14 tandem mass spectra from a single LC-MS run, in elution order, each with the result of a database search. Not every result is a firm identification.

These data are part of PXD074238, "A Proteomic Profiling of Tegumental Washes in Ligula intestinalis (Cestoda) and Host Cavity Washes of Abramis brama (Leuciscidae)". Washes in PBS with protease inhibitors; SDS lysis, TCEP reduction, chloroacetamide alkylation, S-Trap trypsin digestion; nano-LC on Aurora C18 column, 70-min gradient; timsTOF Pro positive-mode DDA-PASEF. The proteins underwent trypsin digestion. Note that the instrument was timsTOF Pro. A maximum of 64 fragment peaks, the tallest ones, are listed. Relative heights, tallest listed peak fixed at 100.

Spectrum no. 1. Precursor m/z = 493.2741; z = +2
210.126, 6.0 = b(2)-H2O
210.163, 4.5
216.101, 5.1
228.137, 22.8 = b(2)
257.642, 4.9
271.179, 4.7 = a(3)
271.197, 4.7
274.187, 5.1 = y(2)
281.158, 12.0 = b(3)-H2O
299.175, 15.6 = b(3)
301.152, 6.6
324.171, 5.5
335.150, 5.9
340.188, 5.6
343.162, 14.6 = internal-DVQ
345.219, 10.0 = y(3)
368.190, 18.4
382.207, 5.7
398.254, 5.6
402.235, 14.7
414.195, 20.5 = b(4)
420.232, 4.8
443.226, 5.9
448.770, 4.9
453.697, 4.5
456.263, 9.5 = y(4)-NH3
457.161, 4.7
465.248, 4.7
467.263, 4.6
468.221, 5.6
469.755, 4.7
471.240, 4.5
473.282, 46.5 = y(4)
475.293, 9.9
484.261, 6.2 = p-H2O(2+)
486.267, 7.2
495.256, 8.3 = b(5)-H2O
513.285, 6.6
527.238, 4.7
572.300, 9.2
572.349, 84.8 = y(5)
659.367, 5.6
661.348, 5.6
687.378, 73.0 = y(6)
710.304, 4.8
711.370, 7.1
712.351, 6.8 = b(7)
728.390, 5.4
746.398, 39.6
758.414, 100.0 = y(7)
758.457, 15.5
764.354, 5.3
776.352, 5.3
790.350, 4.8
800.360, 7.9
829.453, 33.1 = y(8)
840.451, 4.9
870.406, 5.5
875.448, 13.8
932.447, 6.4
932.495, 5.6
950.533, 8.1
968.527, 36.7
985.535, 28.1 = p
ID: K(fo)AADVQAVR, 70% / (fo)-KAADVQAVR, 20%

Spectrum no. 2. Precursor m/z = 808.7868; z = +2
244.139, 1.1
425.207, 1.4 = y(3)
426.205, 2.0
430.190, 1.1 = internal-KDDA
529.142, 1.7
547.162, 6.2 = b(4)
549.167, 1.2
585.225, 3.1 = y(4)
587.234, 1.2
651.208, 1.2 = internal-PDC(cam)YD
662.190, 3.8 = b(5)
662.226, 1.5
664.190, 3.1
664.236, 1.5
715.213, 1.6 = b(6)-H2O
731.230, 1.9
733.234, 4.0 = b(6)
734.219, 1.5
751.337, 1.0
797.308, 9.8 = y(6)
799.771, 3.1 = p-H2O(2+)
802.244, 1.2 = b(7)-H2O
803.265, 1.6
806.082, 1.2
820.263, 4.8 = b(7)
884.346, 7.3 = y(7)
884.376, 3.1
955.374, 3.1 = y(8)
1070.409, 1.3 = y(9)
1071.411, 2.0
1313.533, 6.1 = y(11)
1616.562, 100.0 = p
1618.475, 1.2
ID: C(pyrocam)C(cam)KDDASPDC(cam)YDK, 90%

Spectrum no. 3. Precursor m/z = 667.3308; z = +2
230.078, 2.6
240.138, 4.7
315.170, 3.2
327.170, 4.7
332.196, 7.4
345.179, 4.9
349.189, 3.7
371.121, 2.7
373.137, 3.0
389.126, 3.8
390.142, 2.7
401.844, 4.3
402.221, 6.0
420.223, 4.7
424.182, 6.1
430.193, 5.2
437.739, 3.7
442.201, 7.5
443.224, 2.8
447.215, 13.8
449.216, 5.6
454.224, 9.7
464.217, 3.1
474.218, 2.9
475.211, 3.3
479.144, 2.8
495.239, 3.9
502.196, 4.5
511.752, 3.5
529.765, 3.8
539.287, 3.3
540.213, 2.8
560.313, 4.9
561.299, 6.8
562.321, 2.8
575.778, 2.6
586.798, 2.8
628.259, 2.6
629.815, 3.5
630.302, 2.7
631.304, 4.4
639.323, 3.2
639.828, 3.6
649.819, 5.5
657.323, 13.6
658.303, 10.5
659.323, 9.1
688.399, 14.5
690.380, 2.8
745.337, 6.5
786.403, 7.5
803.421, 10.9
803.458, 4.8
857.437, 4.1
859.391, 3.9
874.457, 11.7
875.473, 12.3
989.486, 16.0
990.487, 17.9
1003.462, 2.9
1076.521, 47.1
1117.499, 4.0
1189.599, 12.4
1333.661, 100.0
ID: no peptide assigned

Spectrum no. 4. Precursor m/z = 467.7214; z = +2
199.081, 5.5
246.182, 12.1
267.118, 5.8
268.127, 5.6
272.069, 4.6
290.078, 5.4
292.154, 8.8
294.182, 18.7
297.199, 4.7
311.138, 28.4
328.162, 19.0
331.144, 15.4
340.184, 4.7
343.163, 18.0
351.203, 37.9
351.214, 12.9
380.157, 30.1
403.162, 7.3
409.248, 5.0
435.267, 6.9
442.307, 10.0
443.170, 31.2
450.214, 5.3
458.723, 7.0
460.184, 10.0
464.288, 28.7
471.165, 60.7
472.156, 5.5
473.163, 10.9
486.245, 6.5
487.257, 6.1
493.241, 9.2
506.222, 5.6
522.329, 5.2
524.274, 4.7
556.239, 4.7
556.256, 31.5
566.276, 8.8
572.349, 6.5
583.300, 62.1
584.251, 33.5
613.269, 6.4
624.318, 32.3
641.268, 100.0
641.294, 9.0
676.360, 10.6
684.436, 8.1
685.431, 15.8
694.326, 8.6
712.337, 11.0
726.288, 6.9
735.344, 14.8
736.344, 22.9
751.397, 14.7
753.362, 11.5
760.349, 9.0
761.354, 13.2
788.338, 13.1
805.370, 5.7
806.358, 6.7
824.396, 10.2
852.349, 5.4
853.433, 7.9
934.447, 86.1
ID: no confident match

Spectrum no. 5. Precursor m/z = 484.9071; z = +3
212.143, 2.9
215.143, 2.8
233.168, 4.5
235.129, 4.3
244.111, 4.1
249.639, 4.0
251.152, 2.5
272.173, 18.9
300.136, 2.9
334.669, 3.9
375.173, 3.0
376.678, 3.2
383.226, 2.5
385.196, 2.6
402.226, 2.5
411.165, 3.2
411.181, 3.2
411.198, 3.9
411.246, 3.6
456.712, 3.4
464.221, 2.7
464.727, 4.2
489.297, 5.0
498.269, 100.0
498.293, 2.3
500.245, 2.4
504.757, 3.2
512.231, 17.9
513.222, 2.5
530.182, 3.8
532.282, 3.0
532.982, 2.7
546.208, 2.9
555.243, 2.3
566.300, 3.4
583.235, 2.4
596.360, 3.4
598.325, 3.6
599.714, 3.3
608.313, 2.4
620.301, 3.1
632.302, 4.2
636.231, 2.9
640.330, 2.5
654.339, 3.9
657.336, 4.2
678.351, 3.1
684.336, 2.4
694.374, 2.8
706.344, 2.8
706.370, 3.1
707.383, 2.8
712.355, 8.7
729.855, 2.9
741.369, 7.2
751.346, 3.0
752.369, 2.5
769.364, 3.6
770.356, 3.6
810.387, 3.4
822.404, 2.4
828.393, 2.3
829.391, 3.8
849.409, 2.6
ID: unidentified

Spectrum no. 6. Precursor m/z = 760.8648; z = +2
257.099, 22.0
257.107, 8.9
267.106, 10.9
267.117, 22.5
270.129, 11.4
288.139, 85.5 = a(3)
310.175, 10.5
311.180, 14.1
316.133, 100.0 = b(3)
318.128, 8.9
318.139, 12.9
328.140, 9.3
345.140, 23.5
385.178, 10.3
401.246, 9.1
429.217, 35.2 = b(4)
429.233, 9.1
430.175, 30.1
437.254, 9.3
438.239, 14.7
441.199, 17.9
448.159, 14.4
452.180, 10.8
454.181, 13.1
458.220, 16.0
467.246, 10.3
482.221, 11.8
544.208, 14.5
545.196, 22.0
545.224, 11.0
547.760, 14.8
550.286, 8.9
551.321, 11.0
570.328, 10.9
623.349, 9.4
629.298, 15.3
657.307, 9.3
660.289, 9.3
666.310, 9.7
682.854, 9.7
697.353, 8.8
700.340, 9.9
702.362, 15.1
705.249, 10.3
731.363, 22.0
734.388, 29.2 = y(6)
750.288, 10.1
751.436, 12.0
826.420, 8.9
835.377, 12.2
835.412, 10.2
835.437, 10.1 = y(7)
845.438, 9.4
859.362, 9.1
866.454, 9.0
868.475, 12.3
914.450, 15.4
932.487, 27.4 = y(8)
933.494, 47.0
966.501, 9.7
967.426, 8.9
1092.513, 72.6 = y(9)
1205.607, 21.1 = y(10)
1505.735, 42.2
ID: (fo)-MGVLC(cam)PTGC(cam)ELKK, 35% / none of these, 65%

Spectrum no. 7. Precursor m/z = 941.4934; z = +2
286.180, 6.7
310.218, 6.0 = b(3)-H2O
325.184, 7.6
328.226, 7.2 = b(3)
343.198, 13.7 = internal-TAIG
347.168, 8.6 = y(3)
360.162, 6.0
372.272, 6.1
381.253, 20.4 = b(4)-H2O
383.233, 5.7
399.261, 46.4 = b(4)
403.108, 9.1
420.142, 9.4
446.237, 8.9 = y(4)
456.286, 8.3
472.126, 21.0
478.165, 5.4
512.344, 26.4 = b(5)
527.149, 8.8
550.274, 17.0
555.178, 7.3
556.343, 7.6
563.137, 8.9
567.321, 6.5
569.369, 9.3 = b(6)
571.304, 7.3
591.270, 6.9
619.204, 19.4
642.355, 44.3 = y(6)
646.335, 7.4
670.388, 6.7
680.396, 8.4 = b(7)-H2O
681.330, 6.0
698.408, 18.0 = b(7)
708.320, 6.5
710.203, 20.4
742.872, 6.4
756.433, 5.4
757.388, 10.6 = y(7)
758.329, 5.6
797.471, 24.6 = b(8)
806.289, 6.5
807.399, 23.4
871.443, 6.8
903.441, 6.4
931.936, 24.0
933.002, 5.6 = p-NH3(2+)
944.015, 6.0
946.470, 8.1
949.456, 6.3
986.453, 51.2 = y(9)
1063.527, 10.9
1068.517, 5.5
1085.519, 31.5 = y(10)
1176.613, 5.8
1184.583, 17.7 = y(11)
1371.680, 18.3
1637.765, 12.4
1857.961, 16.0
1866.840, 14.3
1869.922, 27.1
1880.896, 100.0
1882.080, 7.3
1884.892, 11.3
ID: LITAIGEVVNN(deam)DPVVGDR, 65% / LITAIGEVVN(deam)NDPVVGDR, 35%

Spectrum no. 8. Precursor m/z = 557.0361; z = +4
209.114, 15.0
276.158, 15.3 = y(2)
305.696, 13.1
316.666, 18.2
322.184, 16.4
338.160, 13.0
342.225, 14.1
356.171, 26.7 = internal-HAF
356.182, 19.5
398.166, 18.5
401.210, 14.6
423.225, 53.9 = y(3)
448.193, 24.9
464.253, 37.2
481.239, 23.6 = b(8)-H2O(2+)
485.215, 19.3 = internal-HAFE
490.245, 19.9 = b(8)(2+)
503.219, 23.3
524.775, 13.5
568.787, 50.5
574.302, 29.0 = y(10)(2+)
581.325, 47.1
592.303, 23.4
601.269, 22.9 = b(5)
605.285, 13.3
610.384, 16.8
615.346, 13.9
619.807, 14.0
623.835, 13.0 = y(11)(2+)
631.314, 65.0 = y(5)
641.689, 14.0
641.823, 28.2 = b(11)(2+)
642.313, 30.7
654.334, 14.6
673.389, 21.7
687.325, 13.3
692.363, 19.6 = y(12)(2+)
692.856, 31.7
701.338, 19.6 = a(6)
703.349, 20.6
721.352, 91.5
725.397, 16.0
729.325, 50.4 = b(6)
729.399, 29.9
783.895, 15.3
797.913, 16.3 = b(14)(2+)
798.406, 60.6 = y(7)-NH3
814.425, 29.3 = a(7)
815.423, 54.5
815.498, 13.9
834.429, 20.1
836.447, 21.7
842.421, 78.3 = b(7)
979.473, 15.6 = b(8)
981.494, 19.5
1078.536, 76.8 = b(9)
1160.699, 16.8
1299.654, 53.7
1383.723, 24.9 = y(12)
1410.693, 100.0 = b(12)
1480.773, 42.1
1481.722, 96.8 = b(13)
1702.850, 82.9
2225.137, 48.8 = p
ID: (fo)-FDRPGQLHVGFQALHAFEK, 75% / none of these, 25%

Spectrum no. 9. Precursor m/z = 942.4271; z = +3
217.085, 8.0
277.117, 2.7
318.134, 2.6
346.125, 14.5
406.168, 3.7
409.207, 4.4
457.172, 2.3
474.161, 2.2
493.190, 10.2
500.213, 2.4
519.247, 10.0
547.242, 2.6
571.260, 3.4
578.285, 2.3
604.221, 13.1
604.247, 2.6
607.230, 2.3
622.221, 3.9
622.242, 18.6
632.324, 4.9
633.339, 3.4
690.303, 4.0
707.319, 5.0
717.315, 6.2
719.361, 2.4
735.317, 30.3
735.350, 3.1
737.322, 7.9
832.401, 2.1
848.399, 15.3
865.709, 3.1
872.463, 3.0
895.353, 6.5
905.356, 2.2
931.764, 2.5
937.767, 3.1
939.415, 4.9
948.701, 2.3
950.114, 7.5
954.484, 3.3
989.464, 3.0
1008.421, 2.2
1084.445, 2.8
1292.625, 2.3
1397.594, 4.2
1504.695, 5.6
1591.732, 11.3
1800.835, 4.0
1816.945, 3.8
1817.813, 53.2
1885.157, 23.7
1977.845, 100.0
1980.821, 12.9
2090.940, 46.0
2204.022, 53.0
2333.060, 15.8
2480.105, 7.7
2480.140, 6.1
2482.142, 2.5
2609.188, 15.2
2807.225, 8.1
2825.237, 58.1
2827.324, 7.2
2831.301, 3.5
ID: not identified

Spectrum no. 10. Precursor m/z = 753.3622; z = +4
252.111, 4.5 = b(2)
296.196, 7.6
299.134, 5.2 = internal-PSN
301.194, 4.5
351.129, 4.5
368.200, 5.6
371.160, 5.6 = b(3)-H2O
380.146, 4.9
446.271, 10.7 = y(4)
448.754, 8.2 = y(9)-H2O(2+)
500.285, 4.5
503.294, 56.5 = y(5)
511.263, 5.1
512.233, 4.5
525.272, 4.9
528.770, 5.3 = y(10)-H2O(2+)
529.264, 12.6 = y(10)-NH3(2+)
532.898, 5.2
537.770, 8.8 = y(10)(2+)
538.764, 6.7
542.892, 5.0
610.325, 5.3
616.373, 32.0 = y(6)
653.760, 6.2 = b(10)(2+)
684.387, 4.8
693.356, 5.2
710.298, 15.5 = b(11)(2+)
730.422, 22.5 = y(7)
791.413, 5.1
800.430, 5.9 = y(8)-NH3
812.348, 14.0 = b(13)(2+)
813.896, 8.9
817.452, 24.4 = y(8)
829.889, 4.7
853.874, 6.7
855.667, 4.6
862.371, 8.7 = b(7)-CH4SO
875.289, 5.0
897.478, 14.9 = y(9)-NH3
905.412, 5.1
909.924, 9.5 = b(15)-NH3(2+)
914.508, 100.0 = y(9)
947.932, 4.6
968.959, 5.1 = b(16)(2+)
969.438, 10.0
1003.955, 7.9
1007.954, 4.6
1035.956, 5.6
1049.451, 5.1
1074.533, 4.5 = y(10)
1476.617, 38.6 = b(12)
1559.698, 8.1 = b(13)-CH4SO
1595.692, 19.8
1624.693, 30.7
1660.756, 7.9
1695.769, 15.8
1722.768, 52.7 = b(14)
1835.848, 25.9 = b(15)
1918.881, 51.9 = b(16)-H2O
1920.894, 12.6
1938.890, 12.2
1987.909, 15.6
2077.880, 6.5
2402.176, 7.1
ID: HNHGFM(ox)WNEHLGFVLTC(cam)PSNLGTGLR, 55% / HNHGFMW(ox)NEHLGFVLTC(cam)PSNLGTGLR, 5% / HNHGFMWNEH(ox)LGFVLTC(cam)PSNLGTGLR, 5% / none of these, 35%

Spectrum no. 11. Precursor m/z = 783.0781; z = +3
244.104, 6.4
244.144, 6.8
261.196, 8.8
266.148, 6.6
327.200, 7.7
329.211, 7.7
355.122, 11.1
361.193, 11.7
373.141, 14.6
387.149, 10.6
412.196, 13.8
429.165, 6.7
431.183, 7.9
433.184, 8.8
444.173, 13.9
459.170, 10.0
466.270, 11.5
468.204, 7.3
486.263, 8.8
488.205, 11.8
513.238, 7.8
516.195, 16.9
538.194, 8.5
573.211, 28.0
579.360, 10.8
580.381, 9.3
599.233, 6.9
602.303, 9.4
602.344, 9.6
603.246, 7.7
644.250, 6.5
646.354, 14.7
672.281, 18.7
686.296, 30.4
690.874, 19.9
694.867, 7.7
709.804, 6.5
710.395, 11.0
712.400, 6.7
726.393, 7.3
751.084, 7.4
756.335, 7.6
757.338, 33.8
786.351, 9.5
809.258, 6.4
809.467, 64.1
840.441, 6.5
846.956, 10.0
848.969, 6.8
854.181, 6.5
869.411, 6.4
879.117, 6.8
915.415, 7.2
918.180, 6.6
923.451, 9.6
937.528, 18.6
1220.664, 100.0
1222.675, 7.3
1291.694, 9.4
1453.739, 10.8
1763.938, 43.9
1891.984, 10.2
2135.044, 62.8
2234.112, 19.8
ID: unidentified

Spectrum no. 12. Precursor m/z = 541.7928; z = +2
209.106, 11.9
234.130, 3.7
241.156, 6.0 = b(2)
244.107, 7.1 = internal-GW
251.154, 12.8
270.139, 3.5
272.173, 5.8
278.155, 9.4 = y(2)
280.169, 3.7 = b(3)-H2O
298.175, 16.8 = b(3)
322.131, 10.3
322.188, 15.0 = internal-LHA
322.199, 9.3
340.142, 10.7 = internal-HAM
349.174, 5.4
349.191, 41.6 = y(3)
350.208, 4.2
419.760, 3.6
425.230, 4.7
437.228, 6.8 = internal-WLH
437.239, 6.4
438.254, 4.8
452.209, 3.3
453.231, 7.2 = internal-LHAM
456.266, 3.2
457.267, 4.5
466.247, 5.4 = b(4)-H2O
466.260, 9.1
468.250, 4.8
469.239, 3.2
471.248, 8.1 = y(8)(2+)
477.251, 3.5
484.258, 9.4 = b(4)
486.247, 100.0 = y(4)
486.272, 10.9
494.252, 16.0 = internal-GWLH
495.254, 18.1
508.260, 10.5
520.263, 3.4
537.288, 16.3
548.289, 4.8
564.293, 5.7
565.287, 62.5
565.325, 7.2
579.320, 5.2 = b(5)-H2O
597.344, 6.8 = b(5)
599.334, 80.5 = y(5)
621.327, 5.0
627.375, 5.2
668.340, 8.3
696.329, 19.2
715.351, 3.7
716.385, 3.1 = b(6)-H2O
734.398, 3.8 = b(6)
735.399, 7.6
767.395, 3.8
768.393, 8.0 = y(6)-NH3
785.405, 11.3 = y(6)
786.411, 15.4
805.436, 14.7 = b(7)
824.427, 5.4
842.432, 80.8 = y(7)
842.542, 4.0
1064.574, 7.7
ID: (fo)-LVGWLHAMK, 90%

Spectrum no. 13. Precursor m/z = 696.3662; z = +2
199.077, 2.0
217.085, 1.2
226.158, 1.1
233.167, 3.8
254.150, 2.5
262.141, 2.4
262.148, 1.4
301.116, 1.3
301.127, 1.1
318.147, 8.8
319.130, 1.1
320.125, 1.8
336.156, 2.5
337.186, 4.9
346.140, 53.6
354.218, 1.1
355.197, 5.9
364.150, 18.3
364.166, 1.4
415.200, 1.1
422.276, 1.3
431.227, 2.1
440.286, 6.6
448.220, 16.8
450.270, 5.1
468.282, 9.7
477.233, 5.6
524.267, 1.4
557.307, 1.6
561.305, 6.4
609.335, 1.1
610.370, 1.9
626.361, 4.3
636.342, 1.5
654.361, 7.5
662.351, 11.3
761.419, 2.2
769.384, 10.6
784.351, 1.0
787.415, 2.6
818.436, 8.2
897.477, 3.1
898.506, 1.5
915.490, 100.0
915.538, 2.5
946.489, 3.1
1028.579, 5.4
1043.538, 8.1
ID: no peptide assigned

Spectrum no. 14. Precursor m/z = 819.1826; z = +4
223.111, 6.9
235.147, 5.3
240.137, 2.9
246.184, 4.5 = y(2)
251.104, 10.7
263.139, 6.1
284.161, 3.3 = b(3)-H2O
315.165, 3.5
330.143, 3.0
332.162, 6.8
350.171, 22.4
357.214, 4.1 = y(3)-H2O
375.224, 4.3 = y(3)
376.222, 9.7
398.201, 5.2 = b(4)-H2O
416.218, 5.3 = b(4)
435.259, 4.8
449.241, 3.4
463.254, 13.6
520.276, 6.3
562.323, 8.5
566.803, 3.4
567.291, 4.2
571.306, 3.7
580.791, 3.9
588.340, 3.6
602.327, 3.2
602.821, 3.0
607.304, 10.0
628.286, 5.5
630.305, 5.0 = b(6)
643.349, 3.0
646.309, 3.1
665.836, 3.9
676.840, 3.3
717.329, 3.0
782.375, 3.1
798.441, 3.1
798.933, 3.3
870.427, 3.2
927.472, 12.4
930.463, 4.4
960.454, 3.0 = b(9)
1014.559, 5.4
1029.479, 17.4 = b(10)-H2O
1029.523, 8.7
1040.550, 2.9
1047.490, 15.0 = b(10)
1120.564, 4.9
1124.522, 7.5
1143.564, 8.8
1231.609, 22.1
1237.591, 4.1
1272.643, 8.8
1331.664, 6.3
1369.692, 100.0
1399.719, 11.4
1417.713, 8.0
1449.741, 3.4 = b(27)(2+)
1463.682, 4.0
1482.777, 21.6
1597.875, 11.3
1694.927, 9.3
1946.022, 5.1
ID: TTVNVDKDSSVAVSFVIVPMTLESQHIEVK at M+1, 60% / none of these, 40%